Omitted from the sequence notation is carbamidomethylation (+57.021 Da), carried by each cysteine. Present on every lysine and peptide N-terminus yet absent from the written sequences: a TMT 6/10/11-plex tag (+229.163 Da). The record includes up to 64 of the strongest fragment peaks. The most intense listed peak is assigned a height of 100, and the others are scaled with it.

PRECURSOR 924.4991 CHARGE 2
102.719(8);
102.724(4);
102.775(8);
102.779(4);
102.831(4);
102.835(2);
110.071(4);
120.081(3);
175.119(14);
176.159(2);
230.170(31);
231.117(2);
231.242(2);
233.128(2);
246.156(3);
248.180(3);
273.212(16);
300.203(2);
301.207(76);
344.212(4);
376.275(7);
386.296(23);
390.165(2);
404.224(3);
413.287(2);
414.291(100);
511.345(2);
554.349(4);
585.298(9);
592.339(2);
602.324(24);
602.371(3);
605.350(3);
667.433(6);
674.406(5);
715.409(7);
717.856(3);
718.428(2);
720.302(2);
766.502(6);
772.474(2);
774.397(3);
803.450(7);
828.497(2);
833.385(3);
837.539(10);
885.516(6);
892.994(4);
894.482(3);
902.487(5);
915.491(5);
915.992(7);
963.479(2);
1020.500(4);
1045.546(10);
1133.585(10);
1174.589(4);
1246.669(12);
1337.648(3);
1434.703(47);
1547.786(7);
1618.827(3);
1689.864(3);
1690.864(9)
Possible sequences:
* ALPYECGIIPTGTAR | 99%
Mods: only the fixed ones | Molecular formula: C79[13C]4H135N20[15N]O24S | Precursor error: +1.2 ppm | Bonds covered: 12 of 14 | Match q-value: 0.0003 | From protein: NADH-quinone oxidoreductase subunit A (nuoA, A0A6P1ZG18) | Species: Oceanidesulfovibrio marinus | Measured neutral mass: 1846.984 Da | Stretches of unproven order: P10-T11, G12-T13
Marked peaks: 175.12: y1, 246.16: y2, 404.22: y4, 602.32: y6, 715.41: y7, 828.50: y8, 885.52: y9, 1045.55: y10, 1174.59: y11, 1337.65: y12, 1434.70: y13, 717.86: y13 2+, 1547.79: y14, 774.40: y14 2+, 301.21: b1, 414.29: b2, 511.35: b3, 674.41: b4, 803.45: b5, 963.48: b6, 1020.50: b7, 1133.59: b8, 1246.67: b9, 585.30: y6-NH3, 273.21: a1, 386.30: a2, 915.49: parent-H2O 2+, 390.17: int. PYE, 720.30: int. PYECGI, 230.17: whole tag, 915.99: parent-H2O 2+ isotope

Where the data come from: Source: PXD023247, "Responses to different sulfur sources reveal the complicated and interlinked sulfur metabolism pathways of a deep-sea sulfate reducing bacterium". Species sampled: Oceanidesulfovibrio marinus. Conditions of this sample: run type: fraction series; strain: CS1; material: cells. Enzyme: trypsin. MS/MS on Q Exactive Plus, fragmentation by HCD.